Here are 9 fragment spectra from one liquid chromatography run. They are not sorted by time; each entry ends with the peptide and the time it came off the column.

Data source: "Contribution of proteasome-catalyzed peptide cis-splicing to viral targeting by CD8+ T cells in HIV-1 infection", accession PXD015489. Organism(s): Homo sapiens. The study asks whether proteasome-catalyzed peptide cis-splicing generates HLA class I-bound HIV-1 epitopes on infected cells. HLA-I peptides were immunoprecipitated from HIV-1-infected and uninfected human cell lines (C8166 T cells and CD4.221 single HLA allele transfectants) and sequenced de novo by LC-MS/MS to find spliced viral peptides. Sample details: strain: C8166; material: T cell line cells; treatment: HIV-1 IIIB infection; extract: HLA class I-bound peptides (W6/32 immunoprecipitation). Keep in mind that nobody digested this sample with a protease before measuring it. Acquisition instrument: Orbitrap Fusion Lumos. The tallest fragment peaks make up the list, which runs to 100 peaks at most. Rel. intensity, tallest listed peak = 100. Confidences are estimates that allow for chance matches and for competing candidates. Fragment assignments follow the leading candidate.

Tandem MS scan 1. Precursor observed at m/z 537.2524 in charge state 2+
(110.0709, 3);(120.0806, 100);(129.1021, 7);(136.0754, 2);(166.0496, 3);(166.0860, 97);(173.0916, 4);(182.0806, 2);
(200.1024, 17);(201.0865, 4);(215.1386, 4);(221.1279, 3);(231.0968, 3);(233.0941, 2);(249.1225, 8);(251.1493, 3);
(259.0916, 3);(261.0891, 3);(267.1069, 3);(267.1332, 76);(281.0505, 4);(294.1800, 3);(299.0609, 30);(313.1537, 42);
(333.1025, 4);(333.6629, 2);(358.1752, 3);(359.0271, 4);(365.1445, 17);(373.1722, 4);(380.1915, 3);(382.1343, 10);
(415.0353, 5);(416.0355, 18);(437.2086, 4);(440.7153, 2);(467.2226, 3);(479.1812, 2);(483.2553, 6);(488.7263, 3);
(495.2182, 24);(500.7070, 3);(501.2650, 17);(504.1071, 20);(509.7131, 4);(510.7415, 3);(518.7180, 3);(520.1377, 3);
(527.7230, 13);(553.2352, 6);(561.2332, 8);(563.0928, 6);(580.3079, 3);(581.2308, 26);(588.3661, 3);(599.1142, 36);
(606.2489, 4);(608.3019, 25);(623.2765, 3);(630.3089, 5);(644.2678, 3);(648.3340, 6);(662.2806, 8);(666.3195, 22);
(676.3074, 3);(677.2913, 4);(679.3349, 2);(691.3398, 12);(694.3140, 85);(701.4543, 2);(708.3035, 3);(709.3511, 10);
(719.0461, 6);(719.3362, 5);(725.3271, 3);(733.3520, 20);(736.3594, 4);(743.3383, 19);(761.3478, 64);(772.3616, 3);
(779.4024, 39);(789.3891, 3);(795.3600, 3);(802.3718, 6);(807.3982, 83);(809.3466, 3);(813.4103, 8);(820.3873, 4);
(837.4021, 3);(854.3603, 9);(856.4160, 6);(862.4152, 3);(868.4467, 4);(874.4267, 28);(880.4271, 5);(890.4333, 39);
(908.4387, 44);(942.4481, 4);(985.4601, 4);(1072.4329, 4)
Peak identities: 120.0806 = F immonium, 166.0860 = y1, 233.0941 = a2, 261.0891 = b2, 313.1537 = y2, 373.1722 = int GDTV, 561.2332 = b5, 644.2678 = b6-H2O, 662.2806 = b6, 733.3520 = a7, 743.3383 = b7-H2O, 761.3478 = b7, 813.4103 = y7, 942.4481 = y8
Ranked matches:
1) MEKGDTVFF	confident
Recorded at 53.3 min

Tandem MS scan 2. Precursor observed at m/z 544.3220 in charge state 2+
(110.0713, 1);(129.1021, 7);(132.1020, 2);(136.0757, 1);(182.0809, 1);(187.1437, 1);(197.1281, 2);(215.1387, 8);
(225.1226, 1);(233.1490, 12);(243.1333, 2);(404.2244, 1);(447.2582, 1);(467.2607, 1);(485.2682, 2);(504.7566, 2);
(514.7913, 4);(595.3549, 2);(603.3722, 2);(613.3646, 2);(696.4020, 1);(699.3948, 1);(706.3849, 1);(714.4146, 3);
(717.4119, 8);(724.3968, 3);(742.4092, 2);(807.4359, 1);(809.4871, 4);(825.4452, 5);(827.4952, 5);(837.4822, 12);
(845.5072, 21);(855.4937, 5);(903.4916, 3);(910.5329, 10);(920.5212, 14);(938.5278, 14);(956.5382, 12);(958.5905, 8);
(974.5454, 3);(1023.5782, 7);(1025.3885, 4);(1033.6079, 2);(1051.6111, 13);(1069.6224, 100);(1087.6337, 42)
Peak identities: 132.1020 = y1, 215.1387 = a2, 225.1226 = b2-H2O, 233.1490 = y2, 243.1333 = b2, 467.2607 = b4-H2O, 485.2682 = b4, 595.3549 = b5-H2O, 603.3722 = y5, 613.3646 = b5, 699.3948 = y6-H2O, 714.4146 = a6, 717.4119 = y6, 724.3968 = b6-H2O, 742.4092 = b6, 827.4952 = y7-H2O, 837.4822 = b7-H2O, 845.5072 = y7, 855.4937 = b7, 938.5278 = b8-H2O, 956.5382 = b8, 958.5905 = y8, 1087.6337 = p
Ranked matches:
1) ELKNKELTL	confident
Recorded at 33.1 min

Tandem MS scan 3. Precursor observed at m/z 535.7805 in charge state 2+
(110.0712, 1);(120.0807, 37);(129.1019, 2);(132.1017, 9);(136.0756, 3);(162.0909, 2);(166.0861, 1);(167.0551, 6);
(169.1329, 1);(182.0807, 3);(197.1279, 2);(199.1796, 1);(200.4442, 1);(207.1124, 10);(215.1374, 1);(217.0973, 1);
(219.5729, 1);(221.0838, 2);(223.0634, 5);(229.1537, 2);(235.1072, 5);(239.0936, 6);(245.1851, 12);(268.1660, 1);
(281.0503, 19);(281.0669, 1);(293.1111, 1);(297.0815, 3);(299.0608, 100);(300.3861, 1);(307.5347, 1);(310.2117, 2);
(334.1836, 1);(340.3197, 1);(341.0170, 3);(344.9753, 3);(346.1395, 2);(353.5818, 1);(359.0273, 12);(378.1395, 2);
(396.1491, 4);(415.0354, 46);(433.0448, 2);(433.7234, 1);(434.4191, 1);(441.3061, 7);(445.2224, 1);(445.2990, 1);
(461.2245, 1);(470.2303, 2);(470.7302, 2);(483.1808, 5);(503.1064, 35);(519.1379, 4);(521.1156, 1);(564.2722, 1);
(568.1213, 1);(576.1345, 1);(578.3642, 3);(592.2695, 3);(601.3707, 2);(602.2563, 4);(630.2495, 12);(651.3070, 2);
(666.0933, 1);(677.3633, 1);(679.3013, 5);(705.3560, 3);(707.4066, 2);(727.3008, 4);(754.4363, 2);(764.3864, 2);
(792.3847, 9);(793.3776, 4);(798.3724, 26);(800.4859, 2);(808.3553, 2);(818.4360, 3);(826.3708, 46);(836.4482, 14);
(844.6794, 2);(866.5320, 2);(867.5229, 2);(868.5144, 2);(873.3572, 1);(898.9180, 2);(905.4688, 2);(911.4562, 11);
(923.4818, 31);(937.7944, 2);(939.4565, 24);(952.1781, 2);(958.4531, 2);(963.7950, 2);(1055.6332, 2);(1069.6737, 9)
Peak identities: 110.0712 = H immonium, 120.0807 = F immonium, 132.1017 = y1, 207.1124 = a2, 217.0973 = b2-H2O, 235.1072 = b2, 245.1851 = y2, 310.2117 = int PVL, 334.1836 = int HPV, 346.1395 = b3-H2O, 378.1395 = int EEH-H2O, 396.1491 = int EEH, 441.3061 = y4, 461.2245 = b8-H2O(2+), 470.2303 = b8(2+), 483.1808 = int SEEH, 578.3642 = y5, 602.2563 = a5, 630.2495 = b5, 707.4066 = y6, 727.3008 = b6, 798.3724 = a7, 808.3553 = b7-H2O, 818.4360 = y7-H2O, 826.3708 = b7, 836.4482 = y7, 905.4688 = y8-H2O, 911.4562 = a8, 923.4818 = y8, 939.4565 = b8
Ranked matches:
1) FSEEHPVLL	confident
Recorded at 51.3 min

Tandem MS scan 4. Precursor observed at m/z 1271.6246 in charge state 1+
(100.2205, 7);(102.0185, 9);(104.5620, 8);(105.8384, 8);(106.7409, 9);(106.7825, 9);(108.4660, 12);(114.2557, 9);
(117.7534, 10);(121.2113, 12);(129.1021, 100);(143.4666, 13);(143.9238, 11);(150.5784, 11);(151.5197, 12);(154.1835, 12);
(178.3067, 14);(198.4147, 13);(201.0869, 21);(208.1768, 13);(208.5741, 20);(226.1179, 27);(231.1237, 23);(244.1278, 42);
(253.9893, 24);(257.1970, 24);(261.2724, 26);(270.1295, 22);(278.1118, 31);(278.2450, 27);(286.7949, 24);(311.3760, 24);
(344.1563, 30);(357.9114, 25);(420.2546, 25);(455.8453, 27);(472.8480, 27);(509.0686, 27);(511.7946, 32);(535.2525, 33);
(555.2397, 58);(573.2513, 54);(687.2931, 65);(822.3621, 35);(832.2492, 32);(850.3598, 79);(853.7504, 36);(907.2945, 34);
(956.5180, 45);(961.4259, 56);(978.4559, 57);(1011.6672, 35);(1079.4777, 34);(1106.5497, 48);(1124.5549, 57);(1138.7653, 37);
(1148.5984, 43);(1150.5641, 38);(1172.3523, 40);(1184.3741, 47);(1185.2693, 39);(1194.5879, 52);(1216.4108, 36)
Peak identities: 201.0869 = b2, 535.2525 = int KENY, 555.2397 = b5-H2O, 573.2513 = b5, 687.2931 = b6, 822.3621 = a7, 850.3598 = b7, 956.5180 = y7, 961.4259 = b8-NH3, 978.4559 = b8, 1106.5497 = b9
Ranked matches:
1) AEDKENYKKF	confident
Recorded at 24.5 min

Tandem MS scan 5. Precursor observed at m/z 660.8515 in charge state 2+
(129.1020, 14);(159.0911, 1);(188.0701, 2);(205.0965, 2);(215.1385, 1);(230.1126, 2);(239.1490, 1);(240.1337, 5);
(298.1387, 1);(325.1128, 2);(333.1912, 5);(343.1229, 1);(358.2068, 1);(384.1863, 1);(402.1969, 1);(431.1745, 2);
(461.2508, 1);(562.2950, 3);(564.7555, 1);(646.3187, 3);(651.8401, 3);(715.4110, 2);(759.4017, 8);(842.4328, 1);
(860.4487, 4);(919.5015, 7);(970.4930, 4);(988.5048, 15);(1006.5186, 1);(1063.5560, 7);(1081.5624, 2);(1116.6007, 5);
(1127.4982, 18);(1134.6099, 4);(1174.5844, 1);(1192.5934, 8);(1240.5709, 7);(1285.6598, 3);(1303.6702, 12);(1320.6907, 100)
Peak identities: 159.0911 = W immonium, 205.0965 = y1, 240.1337 = b2-H2O, 298.1387 = b3-NH3, 333.1912 = y2, 358.2068 = int TQK, 384.1863 = b4-H2O, 402.1969 = b4, 461.2508 = y3, 562.2950 = y4, 646.3187 = b6, 651.8401 = p-H2O(2+), 715.4110 = int PFLTQK, 759.4017 = b7, 842.4328 = b8-H2O, 860.4487 = b8, 919.5015 = y7, 970.4930 = b9-H2O, 988.5048 = b9, 1063.5560 = y9, 1116.6007 = b10, 1174.5844 = y10-H2O, 1192.5934 = y10, 1320.6907 = p
Ranked matches:
1) KEGSPFLTQKW	confident
Recorded at 43.4 min

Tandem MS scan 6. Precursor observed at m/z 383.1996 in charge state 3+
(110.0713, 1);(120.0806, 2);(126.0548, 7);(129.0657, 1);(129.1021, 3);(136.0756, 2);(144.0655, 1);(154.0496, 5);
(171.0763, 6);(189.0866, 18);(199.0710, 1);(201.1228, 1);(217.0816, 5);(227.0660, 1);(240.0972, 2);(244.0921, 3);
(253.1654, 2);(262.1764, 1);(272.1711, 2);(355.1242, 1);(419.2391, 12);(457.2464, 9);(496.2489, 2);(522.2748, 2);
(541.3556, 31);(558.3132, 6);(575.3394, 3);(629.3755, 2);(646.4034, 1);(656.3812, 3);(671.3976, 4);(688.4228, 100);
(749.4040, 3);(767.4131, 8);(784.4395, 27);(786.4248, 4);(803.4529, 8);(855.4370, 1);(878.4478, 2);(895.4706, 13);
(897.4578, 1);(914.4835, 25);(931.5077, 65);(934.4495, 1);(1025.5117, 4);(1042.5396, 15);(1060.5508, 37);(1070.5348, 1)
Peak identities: 120.0806 = F immonium, 189.0866 = a2, 199.0710 = b2-H2O, 217.0816 = b2, 244.0921 = int QD, 419.2391 = y3, 558.3132 = y4-NH3, 575.3394 = y4, 671.3976 = y5-NH3, 688.4228 = y5, 786.4248 = y6-NH3, 803.4529 = y6, 914.4835 = y7-NH3, 931.5077 = y7, 1042.5396 = y8-H2O, 1060.5508 = y8
Ranked matches:
1) SEQDIRPRF	confident
Recorded at 31.5 min

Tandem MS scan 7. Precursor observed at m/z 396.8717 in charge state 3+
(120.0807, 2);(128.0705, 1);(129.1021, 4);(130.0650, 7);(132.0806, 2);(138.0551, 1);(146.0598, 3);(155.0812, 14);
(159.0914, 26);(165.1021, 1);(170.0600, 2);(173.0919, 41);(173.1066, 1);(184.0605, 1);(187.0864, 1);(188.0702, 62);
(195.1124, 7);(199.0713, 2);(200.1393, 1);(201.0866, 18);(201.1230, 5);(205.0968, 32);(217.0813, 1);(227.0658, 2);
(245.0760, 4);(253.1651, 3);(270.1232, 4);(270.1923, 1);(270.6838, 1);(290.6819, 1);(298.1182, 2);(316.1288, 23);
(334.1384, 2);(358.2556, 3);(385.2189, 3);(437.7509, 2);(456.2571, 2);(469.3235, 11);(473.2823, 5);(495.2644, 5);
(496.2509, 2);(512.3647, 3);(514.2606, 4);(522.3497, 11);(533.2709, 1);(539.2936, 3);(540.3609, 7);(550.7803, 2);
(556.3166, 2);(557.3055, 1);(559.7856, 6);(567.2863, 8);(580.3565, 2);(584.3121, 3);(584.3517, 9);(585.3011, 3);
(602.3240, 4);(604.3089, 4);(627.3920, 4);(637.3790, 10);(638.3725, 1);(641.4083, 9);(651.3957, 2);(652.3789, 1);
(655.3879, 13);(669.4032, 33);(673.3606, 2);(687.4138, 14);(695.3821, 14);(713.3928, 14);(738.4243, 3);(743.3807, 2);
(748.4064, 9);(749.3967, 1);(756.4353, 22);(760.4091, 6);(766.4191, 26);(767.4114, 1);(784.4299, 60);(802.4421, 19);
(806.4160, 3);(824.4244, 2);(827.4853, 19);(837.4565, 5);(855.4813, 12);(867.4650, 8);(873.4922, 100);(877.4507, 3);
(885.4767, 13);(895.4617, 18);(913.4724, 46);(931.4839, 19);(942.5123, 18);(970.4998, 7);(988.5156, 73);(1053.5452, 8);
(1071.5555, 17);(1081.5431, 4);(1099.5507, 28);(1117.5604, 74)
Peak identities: 159.0914 = W immonium, 173.0919 = a2, 187.0864 = y1-H2O, 200.1393 = int AK, 201.0866 = b2, 205.0968 = y1, 217.0813 = int ED-CO, 227.0658 = int ED-H2O, 245.0760 = int ED, 270.1923 = int LR, 316.1288 = y2-H2O, 334.1384 = y2, 385.2189 = int DLR, 456.2571 = int DLRA, 469.3235 = int LRAK, 514.2606 = int EDLR, 533.2709 = y4, 557.3055 = a5, 567.2863 = b5-H2O, 585.3011 = b5, 604.3089 = y5, 743.3807 = y6-NH3, 756.4353 = a7, 760.4091 = y6, 766.4191 = b7-H2O, 784.4299 = b7, 837.4565 = b8-H2O, 873.4922 = y7, 970.4998 = y8-H2O, 988.5156 = y8, 1099.5507 = y9-H2O, 1117.5604 = y9
Ranked matches:
1) AEDLRAKAEW	confident
Recorded at 33.3 min

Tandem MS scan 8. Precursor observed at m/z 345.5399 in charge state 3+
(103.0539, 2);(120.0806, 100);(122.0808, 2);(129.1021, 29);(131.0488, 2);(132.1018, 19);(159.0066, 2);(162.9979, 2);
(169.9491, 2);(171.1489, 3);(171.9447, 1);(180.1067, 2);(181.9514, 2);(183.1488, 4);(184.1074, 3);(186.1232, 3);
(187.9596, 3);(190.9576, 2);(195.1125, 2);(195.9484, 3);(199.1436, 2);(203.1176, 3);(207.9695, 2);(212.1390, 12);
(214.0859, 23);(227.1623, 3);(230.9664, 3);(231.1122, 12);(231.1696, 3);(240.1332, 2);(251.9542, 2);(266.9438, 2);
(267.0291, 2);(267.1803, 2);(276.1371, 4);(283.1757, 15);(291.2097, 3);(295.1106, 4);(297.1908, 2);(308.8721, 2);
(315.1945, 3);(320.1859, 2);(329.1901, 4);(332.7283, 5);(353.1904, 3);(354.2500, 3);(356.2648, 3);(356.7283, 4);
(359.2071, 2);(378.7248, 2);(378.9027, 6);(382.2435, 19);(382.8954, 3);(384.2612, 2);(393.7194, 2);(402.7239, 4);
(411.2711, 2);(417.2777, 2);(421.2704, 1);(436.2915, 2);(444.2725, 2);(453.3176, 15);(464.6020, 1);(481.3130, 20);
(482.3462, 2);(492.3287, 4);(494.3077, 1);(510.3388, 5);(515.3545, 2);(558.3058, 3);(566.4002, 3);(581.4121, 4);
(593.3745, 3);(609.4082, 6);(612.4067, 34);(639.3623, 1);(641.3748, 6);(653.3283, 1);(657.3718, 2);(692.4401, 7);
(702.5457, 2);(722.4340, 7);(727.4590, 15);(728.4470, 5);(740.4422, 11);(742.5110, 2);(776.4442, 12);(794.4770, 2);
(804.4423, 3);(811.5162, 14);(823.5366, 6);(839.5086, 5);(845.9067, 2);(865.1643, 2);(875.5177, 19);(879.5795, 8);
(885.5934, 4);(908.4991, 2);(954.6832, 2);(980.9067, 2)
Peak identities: 120.0806 = F immonium, 132.1018 = y1, 231.1122 = b2-CH4SO, 231.1696 = y2, 283.1757 = int KPG, 295.1106 = b2, 353.1904 = b6(2+), 359.2071 = b3-CH4SO, 382.2435 = int PGKV, 384.2612 = int GKVV, 393.7194 = b7-H2O(2+), 402.7239 = b7(2+), 411.2711 = int KPGK, 444.2725 = y8(2+), 481.3130 = int PGKVV, 515.3545 = y5, 612.4067 = y6, 641.3748 = b6-CH4SO, 740.4422 = b7-CH4SO, 776.4442 = a7, 804.4423 = b7, 823.5366 = y8-CH4SO, 839.5086 = b8-CH4SO
Ranked matches:
1) FM(ox)KPGKVVL	confident
Recorded at 33.0 min

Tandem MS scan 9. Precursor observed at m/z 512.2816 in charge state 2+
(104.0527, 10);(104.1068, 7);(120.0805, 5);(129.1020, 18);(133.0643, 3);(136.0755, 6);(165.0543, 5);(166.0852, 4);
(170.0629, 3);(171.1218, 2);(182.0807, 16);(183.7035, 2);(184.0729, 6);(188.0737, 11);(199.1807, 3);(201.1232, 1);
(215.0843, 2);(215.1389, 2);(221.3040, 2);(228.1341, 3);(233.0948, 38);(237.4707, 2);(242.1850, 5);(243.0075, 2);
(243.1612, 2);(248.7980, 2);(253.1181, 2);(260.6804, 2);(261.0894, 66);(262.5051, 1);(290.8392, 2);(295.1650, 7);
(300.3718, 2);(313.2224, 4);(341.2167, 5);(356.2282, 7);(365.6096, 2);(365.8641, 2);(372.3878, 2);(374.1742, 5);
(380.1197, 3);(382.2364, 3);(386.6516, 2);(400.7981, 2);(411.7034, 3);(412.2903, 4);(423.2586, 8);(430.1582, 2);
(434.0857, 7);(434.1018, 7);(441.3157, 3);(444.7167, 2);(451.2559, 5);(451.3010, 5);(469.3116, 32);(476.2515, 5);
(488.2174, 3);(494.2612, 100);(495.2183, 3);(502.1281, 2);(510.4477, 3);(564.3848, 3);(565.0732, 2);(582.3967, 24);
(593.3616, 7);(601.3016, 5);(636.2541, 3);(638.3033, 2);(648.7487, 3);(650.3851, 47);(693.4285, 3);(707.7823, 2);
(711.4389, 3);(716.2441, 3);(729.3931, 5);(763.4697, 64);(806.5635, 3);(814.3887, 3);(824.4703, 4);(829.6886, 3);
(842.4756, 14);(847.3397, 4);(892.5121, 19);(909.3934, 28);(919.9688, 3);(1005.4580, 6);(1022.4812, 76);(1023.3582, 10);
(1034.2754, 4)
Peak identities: 104.0527 = M immonium, 136.0755 = Y immonium, 182.0807 = y1, 228.1341 = int IGG, 233.0948 = a2, 261.0894 = b2, 295.1650 = y2, 341.2167 = int IGGL, 356.2282 = int GGLK, 374.1742 = b3, 382.2364 = y7(2+), 412.2903 = int GLKI, 423.2586 = y3, 488.2174 = b5, 593.3616 = y5, 601.3016 = b6, 650.3851 = y6, 729.3931 = b7, 763.4697 = y7, 824.4703 = b8-H2O, 842.4756 = b8, 892.5121 = y8
Ranked matches:
1) MEIGGLKIY	confident
Recorded at 66.4 min